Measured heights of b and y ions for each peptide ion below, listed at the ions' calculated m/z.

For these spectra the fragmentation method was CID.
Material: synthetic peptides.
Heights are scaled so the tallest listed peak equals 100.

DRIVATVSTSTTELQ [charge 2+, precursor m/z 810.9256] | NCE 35
260.160; I=5 = y2
272.135; I=2 = b2
385.219; I=3 = b3
389.203; I=1 = y3
484.288; I=16 = b4
490.251; I=3 = y4
555.325; I=23 = b5
591.298; I=5 = y5
616.828; I=1 = b12^2+
656.373; I=18 = b6
678.330; I=21 = y6
681.349; I=13 = b13^2+
737.891; I=24 = b14^2+
753.412; I=2 = y14^2+
755.441; I=37 = b7
779.378; I=100 = y7
842.473; I=14 = b8
866.410; I=24 = y8
943.521; I=35 = b9
965.479; I=17 = y9
1030.553; I=12 = b10
1066.526; I=19 = y10
1131.600; I=8 = b11
1137.563; I=18 = y11
1232.648; I=7 = b12
1236.632; I=3 = y12
1349.716; I=1 = y13
1361.691; I=16 = b13
1474.775; I=22 = b14

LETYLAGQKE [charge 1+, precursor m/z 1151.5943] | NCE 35
344.182; I=2 = b3
404.214; I=6 = y3
461.235; I=56 = y4
507.245; I=7 = b4
532.273; I=64 = y5
620.329; I=16 = b5
645.357; I=56 = y6
691.366; I=26 = b6
748.388; I=10 = b7
808.420; I=31 = y7
876.446; I=44 = b8
909.468; I=100 = y8
1004.541; I=22 = b9
1038.510; I=5 = y9

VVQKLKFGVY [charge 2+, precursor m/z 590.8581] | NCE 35
182.081; I=30 = y1
199.144; I=33 = b2
281.150; I=9 = y2
327.203; I=33 = b3
338.171; I=5 = y3
422.276; I=5 = b7^2+
427.760; I=9 = y7^2+
450.787; I=19 = b8^2+
455.298; I=19 = b4
485.239; I=37 = y4
491.790; I=70 = y8^2+
500.321; I=88 = b9^2+
541.324; I=53 = y9^2+
568.382; I=74 = b5
613.334; I=51 = y5
696.477; I=21 = b6
726.419; I=100 = y6
843.545; I=12 = b7
854.513; I=81 = y7
900.567; I=19 = b8
982.572; I=47 = y8
999.635; I=49 = b9

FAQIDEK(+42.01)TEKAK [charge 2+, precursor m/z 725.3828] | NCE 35
218.150; I=4 = y2
219.113; I=3 = b2
346.245; I=12 = y3
347.171; I=30 = b3
373.724; I=5 = y6^2+
438.245; I=4 = y7^2+
460.255; I=16 = b4
475.287; I=4 = y4
488.243; I=5 = b8^2+
495.759; I=2 = y8^2+
552.301; I=5 = y9^2+
575.282; I=12 = b5
576.335; I=26 = y5
616.330; I=32 = y10^2+
616.812; I=7 = b10^2+
652.330; I=24 = b11^2+
704.325; I=11 = b6
746.441; I=18 = y6
874.430; I=10 = b7
875.483; I=63 = y7
975.478; I=7 = b8
990.510; I=100 = y8
1103.594; I=53 = y9
1104.521; I=18 = b9
1231.653; I=6 = y10
1232.616; I=8 = b10
1302.690; I=3 = y11
1303.653; I=43 = b11

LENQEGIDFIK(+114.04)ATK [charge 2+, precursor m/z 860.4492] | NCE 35
243.134; I=2 = b2
248.160; I=2 = y2
319.198; I=16 = y3
357.177; I=5 = b3
468.761; I=3 = y7^2+
485.235; I=9 = b4
525.303; I=3 = y8^2+
561.336; I=45 = y4
614.278; I=15 = b5
618.335; I=3 = y10^2+
671.299; I=5 = b6
674.420; I=22 = y5
682.364; I=7 = y11^2+
701.354; I=2 = b11^2+
739.386; I=65 = y12^2+
784.384; I=12 = b7
787.396; I=14 = b13^2+
803.907; I=31 = y13^2+
821.488; I=36 = y6
899.411; I=10 = b8
936.515; I=91 = y7
1046.479; I=5 = b9
1049.599; I=17 = y8
1106.620; I=100 = y9
1159.563; I=16 = b10
1235.663; I=43 = y10
1363.722; I=7 = y11
1401.701; I=19 = b11
1472.738; I=7 = b12
1477.765; I=4 = y12
1573.786; I=6 = b13

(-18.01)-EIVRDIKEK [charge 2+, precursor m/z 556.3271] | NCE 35
225.123; I=1 = b2
240.650; I=5 = b4^2+
259.171; I=4 = y4^2+
276.155; I=14 = y2
298.164; I=2 = b5^2+
324.192; I=1 = b3
354.706; I=1 = b6^2+
394.735; I=2 = y6^2+
404.250; I=8 = y3
444.269; I=2 = y7^2+
480.293; I=11 = b4
483.274; I=35 = b8^2+
500.811; I=3 = y8^2+
517.334; I=41 = y4
595.320; I=86 = b5
632.361; I=6 = y5
708.404; I=46 = b6
788.462; I=2 = y6
836.499; I=100 = b7
887.531; I=1 = y7
965.541; I=57 = b8

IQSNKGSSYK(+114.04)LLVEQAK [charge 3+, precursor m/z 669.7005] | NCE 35
218.150; I=3 = y2
242.150; I=15 = b2
314.674; I=4 = b6^2+
329.182; I=6 = b3
344.205; I=1 = y6^2+
346.208; I=6 = y3
358.190; I=4 = b7^2+
400.747; I=3 = y7^2+
443.225; I=6 = b4
475.251; I=31 = y4
483.238; I=34 = b9^2+
521.816; I=21 = y8^2+
571.320; I=9 = b5
574.320; I=59 = y5
603.348; I=14 = y9^2+
604.307; I=34 = b10^2+
628.341; I=9 = b6
646.864; I=18 = y10^2+
660.849; I=50 = b11^2+
687.404; I=58 = y6
690.380; I=4 = y11^2+
715.373; I=21 = b7
717.391; I=17 = b12^2+
718.891; I=7 = y12^2+
766.925; I=28 = b13^2+
782.938; I=7 = y13^2+
800.488; I=49 = y7
802.405; I=17 = b8
831.446; I=8 = b14^2+
839.960; I=12 = y14^2+
883.476; I=100 = y15^2+
895.476; I=7 = b15^2+
930.994; I=23 = b16^2+
947.505; I=11 = y16^2+
965.469; I=13 = b9
1042.625; I=4 = y8
1207.607; I=3 = b10
1292.721; I=2 = y10
1320.691; I=1 = b11

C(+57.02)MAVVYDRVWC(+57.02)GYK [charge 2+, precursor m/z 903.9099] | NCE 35
292.078; I=13 = b2
310.176; I=7 = y2
363.116; I=77 = b3
367.198; I=17 = y3
462.184; I=28 = b4
498.225; I=2 = b8^2+
527.228; I=35 = y4
542.256; I=1 = y8^2+
547.760; I=3 = b9^2+
561.252; I=15 = b5
623.787; I=4 = y9^2+
673.322; I=11 = y10^2+
713.308; I=34 = y5
720.815; I=6 = b11^2+
722.856; I=20 = y11^2+
724.316; I=12 = b6
749.325; I=16 = b12^2+
758.374; I=37 = y12^2+
812.376; I=17 = y6
823.895; I=11 = y13^2+
830.857; I=5 = b13^2+
839.343; I=22 = b7
968.477; I=100 = y7
995.444; I=19 = b8
1083.504; I=24 = y8
1094.512; I=44 = b9
1246.567; I=76 = y9
1280.591; I=54 = b10
1345.636; I=73 = y10
1440.622; I=23 = b11
1444.704; I=17 = y11
1497.644; I=17 = b12
1515.741; I=14 = y12
1660.707; I=21 = b13

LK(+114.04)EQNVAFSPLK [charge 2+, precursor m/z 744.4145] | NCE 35
356.229; I=17 = b2
357.250; I=20 = y3
444.282; I=36 = y4
485.272; I=16 = b3
566.803; I=2 = y10^2+
591.350; I=18 = y5
613.330; I=6 = b4
614.820; I=2 = b10^2+
662.387; I=42 = y6
671.362; I=4 = b11^2+
687.872; I=61 = y11^2+
727.373; I=10 = b5
761.456; I=12 = y7
826.442; I=19 = b6
875.499; I=19 = y8
897.479; I=10 = b7
1003.557; I=23 = y9
1044.547; I=26 = b8
1131.579; I=19 = b9
1132.600; I=100 = y10
1341.716; I=5 = b11